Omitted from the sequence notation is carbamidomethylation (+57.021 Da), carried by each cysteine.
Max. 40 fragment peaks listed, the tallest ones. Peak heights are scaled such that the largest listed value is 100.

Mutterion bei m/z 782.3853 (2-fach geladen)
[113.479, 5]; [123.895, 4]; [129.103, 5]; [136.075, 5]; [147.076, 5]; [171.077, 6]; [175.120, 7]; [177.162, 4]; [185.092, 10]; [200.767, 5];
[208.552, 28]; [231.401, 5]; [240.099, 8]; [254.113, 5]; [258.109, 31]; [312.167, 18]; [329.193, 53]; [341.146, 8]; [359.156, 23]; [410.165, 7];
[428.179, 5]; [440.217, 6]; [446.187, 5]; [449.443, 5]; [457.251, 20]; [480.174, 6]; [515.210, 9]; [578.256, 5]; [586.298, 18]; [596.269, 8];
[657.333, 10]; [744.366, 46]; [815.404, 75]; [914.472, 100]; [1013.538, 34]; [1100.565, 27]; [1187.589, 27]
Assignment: SSTTSSVVASAEQPGR
Certainty: 99%
Next best: -
Mods: none
Elemental formula: C62H106N20O27
Precursor error: +1.5 ppm
From protein: Protein phosphatase 1 regulatory inhibitor subunit 2 (PPP1R2, A0ABI7Y4H5)
Protein's organism: Felis catus
Order taken from the database: S1-T4, P14-G15
Annotated peaks:
y9: 914.472
y8: 815.404
y3: 329.193
y7: 744.366
y10: 1013.538
b3-H2O: 258.109
y11: 1100.565
y12: 1187.589
b4-H2O: 359.156
y4: 457.251
y3-NH3: 312.167
y5: 586.298
y6: 657.333
y1: 175.120
a2: 147.076
b5-H2O: 446.187

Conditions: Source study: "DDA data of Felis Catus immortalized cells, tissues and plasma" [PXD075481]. Organism of origin: Felis catus. Sample details: material: brain tissue; health: healthy. The protease here was trypsin. The instrument in this experiment was Q Exactive HF; ions were fragmented by HCD.